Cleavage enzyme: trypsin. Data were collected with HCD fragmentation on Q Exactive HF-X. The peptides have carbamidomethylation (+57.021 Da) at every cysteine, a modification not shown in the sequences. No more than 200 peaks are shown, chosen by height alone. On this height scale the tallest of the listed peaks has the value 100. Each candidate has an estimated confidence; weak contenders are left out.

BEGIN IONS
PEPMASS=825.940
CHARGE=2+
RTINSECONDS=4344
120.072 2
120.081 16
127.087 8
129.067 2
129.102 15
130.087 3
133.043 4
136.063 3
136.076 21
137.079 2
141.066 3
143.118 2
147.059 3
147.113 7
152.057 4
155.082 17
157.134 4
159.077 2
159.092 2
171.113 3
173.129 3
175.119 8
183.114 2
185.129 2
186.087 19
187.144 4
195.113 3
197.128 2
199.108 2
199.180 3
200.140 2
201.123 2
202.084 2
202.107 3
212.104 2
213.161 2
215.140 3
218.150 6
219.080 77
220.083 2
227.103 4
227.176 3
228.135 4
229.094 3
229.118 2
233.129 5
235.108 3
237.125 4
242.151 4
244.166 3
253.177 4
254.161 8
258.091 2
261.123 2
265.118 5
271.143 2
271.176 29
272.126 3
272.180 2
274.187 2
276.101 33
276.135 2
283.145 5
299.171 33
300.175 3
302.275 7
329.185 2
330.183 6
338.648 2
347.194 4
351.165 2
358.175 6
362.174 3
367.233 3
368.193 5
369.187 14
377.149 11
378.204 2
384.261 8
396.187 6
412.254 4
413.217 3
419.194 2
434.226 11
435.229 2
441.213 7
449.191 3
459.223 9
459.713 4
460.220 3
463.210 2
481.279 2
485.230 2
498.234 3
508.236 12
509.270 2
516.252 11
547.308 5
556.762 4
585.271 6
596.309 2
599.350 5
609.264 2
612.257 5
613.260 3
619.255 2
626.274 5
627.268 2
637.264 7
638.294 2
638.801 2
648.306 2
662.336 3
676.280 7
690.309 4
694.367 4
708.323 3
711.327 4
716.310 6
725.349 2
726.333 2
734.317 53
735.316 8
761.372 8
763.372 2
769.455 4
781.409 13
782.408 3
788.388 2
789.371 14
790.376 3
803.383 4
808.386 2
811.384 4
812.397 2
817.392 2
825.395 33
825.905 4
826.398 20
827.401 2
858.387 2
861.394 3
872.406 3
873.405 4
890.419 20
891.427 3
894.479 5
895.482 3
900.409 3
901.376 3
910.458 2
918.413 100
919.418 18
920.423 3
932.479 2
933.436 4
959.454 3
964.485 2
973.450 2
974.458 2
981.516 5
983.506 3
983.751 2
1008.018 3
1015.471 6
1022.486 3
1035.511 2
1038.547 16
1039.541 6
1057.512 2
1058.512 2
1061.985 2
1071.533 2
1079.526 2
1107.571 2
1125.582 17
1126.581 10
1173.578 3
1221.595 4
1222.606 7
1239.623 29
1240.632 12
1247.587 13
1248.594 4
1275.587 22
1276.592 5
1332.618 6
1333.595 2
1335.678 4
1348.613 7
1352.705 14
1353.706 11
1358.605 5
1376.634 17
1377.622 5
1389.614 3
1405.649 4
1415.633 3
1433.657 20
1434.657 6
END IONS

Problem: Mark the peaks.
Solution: 120.08 [F immonium], 129.10 [y1-H2O], 130.09 [y1-NH3], 147.11 [y1], 186.09 [b3], 200.14 [y2-H2O], 201.12 [y2-NH3], 218.15 [y2], 242.15 [internal GAI], 271.18 [a4], 272.18 [a4 13C], 299.17 [b4], 300.18 [b4 13C], 329.19 [y3-H2O], 347.19 [y3], 384.26 [a5], 412.25 [b5], 434.23 [y4], 435.23 [y4 13C], 509.27 [b6-NH3], 547.31 [y5], 596.31 [b7-NH3], 781.41 [y7], 782.41 [y7 13C], 981.52 [y9], 1038.55 [y10], 1039.54 [y10 13C], 1107.57 [y11-H2O], 1125.58 [y11], 1126.58 [y11 13C], 1222.61 [y12-NH3], 1239.62 [y12], 1240.63 [y12 13C], 1335.68 [y13-NH3], 1352.71 [y13], 1353.71 [y13 13C]

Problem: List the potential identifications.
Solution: GGAILNSGSISFLSEAK, probability 99%

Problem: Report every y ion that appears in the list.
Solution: y1, y2, y3, y4, y5, y7, y9, y10, y11, y12 and y13.

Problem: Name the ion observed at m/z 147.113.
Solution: You are looking at y1 at m/z 147.113, which corresponds to the last residue (K), charge 1+.

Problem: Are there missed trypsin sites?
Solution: No, none.